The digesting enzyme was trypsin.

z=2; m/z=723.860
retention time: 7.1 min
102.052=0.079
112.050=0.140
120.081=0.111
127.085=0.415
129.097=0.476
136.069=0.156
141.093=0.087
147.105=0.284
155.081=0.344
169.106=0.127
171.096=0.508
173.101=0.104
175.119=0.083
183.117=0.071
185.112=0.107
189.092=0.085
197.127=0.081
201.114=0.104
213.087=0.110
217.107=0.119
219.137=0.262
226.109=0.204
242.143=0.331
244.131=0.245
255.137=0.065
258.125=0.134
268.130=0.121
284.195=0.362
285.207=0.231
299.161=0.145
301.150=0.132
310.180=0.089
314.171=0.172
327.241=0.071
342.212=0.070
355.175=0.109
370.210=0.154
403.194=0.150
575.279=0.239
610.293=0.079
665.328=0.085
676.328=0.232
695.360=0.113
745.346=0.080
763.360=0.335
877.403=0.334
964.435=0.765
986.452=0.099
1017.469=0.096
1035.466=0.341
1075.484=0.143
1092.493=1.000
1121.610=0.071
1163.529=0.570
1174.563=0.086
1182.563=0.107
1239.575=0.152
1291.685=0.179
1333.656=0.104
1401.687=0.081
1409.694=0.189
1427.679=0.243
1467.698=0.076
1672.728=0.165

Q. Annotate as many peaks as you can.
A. 284.195 (b3), 575.279 (y5), 676.328 (y6), 745.346 (y7-H2O), 763.360 (y7), 877.403 (y8), 964.435 (y9), 1017.469 (y10-H2O), 1035.466 (y10), 1092.493 (y11), 1163.529 (y12)

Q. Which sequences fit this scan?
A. IGLAGASNSTGDQQK (99%)